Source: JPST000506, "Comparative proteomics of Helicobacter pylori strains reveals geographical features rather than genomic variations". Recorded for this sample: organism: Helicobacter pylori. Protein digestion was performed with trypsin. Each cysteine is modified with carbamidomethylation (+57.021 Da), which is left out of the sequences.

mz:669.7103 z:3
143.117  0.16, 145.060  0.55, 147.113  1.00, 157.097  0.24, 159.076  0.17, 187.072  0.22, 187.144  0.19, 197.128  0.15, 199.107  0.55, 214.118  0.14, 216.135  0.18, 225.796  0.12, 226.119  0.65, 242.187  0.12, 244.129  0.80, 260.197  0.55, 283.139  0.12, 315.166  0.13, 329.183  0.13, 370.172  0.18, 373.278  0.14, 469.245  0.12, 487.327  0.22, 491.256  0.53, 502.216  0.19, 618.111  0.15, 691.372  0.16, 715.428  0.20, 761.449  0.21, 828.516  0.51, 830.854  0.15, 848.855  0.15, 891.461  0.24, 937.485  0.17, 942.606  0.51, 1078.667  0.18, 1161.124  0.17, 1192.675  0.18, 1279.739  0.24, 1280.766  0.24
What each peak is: 147.113 = y1, 244.129 = b3, 226.119 = b3-H2O, 145.060 = b2, 260.197 = y2, 828.516 = y7, 157.097 = int. GV, 1279.739 = y11, 487.327 = y4, 715.428 = y6, 187.144 = y3^2, 1078.667 = y9, 216.135 = a3, 370.172 = b5-H2O, 214.118 = int. VN, 373.278 = y3, 315.166 = int. ISN, 329.183 = int. GAIS, 469.245 = b6-H2O, 242.187 = y2-H2O, 283.139 = b4-H2O
ID: SGVGSVGAISNHLIEVNLLK
Conf.: confident, 99%
Other contenders: -
Elemental formula: C88H151N25O28; Error: -3.5 ppm; Share of listed intensity explained: 60%; Cleavages seen: 10 of 19; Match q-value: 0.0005; From protein: Adenosine deaminase (HP_0267, O25046); Location: 114-133; Species: Helicobacter pylori; Neutral mass: 2006.109 Da; Order not fixed by the main ion series: S1-G2, G4-I9, S10-N11, H12-L13, E15-V16